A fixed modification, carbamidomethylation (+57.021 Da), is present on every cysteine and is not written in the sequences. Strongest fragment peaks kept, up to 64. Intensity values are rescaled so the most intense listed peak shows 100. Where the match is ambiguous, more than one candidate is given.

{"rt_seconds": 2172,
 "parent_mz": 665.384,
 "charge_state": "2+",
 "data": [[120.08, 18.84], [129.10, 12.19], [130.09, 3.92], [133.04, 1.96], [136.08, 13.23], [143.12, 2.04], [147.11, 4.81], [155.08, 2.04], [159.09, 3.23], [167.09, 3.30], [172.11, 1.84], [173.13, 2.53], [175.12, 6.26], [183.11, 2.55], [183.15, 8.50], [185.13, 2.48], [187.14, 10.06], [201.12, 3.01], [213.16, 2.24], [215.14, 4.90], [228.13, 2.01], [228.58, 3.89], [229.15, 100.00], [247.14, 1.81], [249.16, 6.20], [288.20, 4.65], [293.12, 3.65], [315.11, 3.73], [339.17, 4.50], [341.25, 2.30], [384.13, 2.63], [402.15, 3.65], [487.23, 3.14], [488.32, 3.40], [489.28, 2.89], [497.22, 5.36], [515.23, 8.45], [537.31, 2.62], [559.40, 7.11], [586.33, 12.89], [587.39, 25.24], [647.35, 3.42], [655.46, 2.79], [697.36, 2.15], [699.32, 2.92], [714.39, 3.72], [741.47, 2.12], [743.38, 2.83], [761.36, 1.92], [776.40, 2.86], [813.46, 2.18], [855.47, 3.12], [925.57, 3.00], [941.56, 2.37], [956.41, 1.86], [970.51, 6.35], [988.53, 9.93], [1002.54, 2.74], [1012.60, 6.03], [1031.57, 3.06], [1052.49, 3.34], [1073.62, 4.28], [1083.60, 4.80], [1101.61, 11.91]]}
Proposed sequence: KIVFVPGCSIPL [0.99]
Mods: only the fixed ones; Molecular formula: C63H104N14O15S; Calculated mass: 1328.7526 Da; Matched intensity: 56%; Bond coverage: 6 of 11; Taxon: Homo sapiens; Neutral mass: 1328.753 Da
Fragment matches: 229.15 -> y(2), 743.38 -> y(7), 341.25 -> b(3), 488.32 -> b(4), 587.39 -> b(5), 741.47 -> b(7), 988.53 -> b(9), 1101.61 -> b(10), 970.51 -> b(9)-H2O, 1083.60 -> b(10)-H2O, 559.40 -> a(5), 1073.62 -> a(10), 155.08 -> int. PG, 173.13 -> int. SI-CO, 183.11 -> int. SI-H2O, 201.12 -> int. SI, 213.16 -> int. IV, 247.14 -> int. VF, 315.11 -> int. PGC, 402.15 -> int. PGCS, 515.23 -> int. PGCSI, 120.08 -> F immonium, 133.04 -> C(cam) immonium

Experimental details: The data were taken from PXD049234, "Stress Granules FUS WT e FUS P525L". Taxon: Homo sapiens. Sample details: material: stress granule immunoprecipitate; genotype: FUS wild type; treatment: anti-GFP pull-down (GFP-G3BP1); stress: sodium arsenite 0.5 mM. The proteins had been digested by trypsin. Spectra were recorded on Orbitrap Exploris 480 using HCD fragmentation.